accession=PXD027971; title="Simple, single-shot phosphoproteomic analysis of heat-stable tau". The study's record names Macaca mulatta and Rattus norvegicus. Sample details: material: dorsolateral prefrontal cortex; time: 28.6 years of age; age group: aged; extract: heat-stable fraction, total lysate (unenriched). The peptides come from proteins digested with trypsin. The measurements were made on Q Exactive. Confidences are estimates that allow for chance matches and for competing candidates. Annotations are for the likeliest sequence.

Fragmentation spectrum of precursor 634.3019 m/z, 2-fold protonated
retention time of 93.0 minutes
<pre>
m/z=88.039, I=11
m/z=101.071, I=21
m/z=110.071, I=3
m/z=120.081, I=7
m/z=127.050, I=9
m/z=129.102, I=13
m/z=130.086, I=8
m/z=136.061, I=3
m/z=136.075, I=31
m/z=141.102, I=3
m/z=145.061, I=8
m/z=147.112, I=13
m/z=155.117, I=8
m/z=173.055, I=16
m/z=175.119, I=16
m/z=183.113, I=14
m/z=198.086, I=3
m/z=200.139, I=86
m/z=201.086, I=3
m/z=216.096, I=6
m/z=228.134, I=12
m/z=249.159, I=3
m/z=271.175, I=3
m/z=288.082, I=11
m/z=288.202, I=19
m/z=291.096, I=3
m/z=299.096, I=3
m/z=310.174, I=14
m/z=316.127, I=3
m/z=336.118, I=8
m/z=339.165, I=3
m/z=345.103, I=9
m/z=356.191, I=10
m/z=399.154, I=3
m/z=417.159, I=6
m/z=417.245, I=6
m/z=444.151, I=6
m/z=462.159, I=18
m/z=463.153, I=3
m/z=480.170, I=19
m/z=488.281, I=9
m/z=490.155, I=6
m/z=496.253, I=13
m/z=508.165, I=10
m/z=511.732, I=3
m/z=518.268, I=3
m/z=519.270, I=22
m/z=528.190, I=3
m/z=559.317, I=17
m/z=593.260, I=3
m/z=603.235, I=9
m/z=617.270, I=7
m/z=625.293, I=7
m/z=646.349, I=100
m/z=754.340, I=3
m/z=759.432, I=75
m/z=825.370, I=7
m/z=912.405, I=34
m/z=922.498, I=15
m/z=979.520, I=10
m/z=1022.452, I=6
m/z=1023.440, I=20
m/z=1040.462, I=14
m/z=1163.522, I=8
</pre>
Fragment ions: 200.139 is a2, 912.405 is y7, 136.075 is imm Y, 101.071 is imm Q, 1023.440 is y8-NH3, 1040.462 is y8, 310.174 is y2, 147.112 is y1, 129.102 is y1-H2O, 496.253 is y3, 228.134 is b2, 356.191 is b3, 130.086 is y1-NH3, 825.370 is y6, 625.293 is y4, 1022.452 is y8-H2O, 417.159 is int. SAEE, 754.340 is y5, 339.165 is b3-NH3, 511.732 is y8-H2O(2+)
Peptide: NLQSAEEWYK
Posterior probability: 99%
Other possibilities: n/a
Theoretical neutral mass: 1266.5881 Da
Error: +0.9 ppm
Bond coverage: 8 of 9
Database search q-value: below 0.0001
Precursor neutral mass: 1266.589 Da
Order not fixed by the main ion series: N1-L2